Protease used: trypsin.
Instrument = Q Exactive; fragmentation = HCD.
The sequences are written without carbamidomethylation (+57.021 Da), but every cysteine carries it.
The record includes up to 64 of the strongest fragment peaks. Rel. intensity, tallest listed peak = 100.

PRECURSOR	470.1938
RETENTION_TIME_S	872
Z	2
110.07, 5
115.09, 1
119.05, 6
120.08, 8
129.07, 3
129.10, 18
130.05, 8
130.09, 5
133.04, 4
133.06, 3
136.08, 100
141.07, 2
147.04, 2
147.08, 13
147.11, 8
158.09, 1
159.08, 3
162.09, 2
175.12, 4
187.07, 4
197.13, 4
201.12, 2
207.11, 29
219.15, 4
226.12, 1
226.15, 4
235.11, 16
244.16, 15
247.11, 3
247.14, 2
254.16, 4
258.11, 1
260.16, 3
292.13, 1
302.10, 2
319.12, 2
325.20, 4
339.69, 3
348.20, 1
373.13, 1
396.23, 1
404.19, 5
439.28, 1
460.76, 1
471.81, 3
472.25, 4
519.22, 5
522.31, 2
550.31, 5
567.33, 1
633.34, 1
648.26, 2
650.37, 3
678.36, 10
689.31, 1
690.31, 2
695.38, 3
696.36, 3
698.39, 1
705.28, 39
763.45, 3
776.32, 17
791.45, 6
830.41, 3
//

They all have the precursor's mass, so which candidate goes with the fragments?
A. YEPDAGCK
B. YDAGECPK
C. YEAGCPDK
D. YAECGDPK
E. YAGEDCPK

E. Matches (b and y ions) = 2 for A, 4 for B, 3 for C, 5 for D and 9 for E.

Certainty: confident
Annotated peaks: int. AG 129.07 | y1-H2O 129.10 | y1-NH3 130.09 | imm C(cam) 133.04 | imm Y 136.08 | y1 147.11 | int. GE-CO 159.08 | int. GE 187.07 | a2 207.11 | y2-H2O 226.15 | b2 235.11 | y2 244.16 | int. AGE 258.11 | b3 292.13 | int. GED 302.10 | int. AGED 373.13 | y3 404.19 | y4 519.22 | y5 648.26 | y6 705.28 | y7 776.32